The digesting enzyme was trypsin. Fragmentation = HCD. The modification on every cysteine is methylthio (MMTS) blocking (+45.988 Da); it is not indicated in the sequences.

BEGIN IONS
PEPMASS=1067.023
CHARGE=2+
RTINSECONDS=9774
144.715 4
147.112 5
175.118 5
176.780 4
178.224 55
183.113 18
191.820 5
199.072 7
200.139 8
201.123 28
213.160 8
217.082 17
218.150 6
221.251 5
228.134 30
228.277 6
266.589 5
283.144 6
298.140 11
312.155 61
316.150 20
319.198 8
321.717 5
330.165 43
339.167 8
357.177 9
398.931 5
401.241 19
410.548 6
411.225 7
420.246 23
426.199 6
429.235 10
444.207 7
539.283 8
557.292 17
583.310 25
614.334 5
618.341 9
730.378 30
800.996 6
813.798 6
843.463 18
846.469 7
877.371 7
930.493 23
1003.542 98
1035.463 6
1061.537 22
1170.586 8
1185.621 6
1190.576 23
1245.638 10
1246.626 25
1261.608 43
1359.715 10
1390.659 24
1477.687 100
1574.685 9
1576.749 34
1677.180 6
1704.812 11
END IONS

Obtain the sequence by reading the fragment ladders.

The precursor is at m/z 1067.023, its charge is 2+, and its neutral mass is 2132.031 Da.

y ions, from the C-terminus, starting at water plus a proton (19.018):
y1 147.112: +128.094 = K
y2 218.150: +71.038 = A
y3 319.198: +101.048 = T
y4 420.246: +101.048 = T
y5 583.310: +163.064 = Y
y6 730.378: +147.068 = F
y7 843.463: +113.085 = L/I
y8 930.493: +87.030 = S
y9 1061.537: +131.044 = M
y10 1190.576: +129.039 = E
y11 1261.608: +71.032 = A
y12 1390.659: +129.051 = E
y13 1477.687: +87.028 = S
y14 1576.749: +99.062 = V
y15 1704.812: +128.063 = Q
The last y ion falls 428.23 short of MH+, which corresponds to an unread stretch

b series, read from the N-terminus, starting from a proton (1.007):
b2 201.123: +200.116 = a gap that fits L/I + S, or T + V (order open)
b3 330.165: +129.042 = E
b4 429.235: +99.070 = V
b5 557.292: +128.057 = Q

Combined: (200.116 Da)EVQVSEAEMSLFYTTAK. These steps give only the mass of each gap. Read L as L or I.

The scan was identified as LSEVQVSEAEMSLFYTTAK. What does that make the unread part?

Gap 200.116 -> LS (200.116)
Peptide mass: 2132.035 Da (calculated).

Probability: 99%
What each peak is:
- y1, 147.11
- b2-H2O, 183.11
- SE-H2O internal, 199.07
- y2-H2O, 200.14
- b2, 201.12
- SE internal, 217.08
- y2, 218.15
- VQ internal, 228.13
- SEV-H2O internal, 298.14
- b3-H2O, 312.16
- SEV internal, 316.15
- y3, 319.20
- b3, 330.17
- EVQ-H2O internal, 339.17
- EVQ internal, 357.18
- a4, 401.24
- b4-H2O, 411.23
- y4, 420.25
- b4, 429.24
- SEVQ internal, 444.21
- b5-H2O, 539.28
- b5, 557.29
- y5, 583.31
- y6, 730.38
- y7, 843.46
- y8, 930.49
- y9, 1061.54
- y10, 1190.58
- y11, 1261.61
- y12, 1390.66
- y13, 1477.69
- y14, 1576.75
- y15, 1704.81